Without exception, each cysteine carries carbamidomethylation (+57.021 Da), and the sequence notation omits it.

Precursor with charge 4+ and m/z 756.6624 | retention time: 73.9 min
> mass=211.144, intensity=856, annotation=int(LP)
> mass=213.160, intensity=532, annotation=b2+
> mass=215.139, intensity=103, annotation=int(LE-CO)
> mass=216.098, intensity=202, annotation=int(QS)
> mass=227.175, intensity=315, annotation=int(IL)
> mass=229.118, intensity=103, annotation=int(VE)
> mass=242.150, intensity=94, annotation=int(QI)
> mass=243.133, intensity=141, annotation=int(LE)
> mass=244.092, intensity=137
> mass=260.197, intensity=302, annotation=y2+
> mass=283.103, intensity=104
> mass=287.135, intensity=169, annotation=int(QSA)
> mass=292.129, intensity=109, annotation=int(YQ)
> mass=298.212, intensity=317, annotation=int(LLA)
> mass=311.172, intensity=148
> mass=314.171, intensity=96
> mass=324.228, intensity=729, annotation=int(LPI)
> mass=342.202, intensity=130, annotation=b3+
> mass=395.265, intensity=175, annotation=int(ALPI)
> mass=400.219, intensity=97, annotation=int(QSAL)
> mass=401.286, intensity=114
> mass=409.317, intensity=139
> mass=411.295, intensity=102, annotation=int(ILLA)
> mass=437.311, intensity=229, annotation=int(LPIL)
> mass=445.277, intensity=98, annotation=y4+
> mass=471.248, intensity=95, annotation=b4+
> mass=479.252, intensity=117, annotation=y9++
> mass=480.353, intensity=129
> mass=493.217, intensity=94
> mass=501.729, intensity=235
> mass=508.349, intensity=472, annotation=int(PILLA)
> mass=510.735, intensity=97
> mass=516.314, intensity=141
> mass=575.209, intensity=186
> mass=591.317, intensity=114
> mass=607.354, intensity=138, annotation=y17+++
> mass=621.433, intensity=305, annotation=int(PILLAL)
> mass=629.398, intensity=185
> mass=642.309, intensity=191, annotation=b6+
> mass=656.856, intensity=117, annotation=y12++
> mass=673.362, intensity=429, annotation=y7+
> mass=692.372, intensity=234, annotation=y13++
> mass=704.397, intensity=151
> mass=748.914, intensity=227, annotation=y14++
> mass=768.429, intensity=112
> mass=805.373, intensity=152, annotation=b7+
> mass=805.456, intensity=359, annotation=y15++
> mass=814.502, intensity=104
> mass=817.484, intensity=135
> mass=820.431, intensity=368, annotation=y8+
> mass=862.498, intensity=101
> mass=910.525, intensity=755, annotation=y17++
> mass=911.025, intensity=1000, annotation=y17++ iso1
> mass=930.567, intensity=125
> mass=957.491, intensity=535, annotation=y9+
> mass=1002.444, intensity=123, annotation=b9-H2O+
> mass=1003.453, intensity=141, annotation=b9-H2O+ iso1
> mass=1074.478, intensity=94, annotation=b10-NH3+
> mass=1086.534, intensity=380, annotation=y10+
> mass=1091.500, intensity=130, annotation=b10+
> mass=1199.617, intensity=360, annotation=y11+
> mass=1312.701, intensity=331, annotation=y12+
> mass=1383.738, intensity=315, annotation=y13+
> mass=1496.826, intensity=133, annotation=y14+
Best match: LVEEGNYQSALPILLALLEHFGGNGQIK, 99%
Theoretical neutral mass: 3022.6128 Da; Backbone bonds with an ion: 18 of 27; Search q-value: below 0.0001; Observed mass: 3022.620 Da; Residues whose order the peaks leave open: L1-V2, G5-N6, Q8-A10, P12-I13, G22-N24, G25-Q26, I27-K28

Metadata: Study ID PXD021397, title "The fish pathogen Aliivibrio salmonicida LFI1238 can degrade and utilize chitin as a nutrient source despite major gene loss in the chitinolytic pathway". The material is from Aliivibrio salmonicida LFI1238. The sample: strain: LFI1238; medium: minimal medium with 1% beta-chitin as sole carbon source; time: mid-exponential phase. The digest was prepared with trypsin. Mass spectrometer: Q Exactive. Fragmentation method: HCD.